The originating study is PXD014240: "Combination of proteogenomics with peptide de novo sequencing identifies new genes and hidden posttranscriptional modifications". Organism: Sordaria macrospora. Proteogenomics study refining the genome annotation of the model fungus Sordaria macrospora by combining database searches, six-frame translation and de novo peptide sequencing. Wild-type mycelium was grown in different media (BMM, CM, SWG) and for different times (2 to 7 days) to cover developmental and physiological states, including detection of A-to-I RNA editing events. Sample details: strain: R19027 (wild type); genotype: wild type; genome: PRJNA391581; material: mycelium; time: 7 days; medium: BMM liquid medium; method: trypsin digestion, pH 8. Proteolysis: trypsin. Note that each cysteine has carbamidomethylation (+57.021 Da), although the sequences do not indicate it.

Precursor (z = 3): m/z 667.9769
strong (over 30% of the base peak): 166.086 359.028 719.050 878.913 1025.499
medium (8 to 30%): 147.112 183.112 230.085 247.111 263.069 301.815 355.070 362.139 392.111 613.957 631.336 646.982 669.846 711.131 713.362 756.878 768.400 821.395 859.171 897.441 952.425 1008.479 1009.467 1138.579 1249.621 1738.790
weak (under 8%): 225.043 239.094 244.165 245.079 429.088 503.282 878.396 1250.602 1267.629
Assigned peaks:
y_1: 147.112
y_4: 503.282
y_5: 631.336
y_6: 768.400
y_7: 897.441
y_8: 1025.499
y_9: 1138.579
b_2: 247.111
b_3: 362.139
y_8-NH3: 1008.479
y_10-NH3: 1249.621
y_15-NH3: 1738.790
b_2-CH4SO: 183.112
internal M[+15.9949]DE: 392.111
Interpretation: VM[+15.9949]DESSAQIQEHQENLK (confident)
PTMs: oxidation on M2 | Mass error: -1.0 ppm | Explained intensity: 33% | Bond coverage: 9 of 16 | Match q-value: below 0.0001 | Source protein: Structural maintenance of chromosomes protein (SMACR_04013, A0A8S8ZMK8) | Protein positions: 270-286 | Taxon: Sordaria macrospora | Residues the ladder does not order: V1-M2, E4-Q8, E14-L16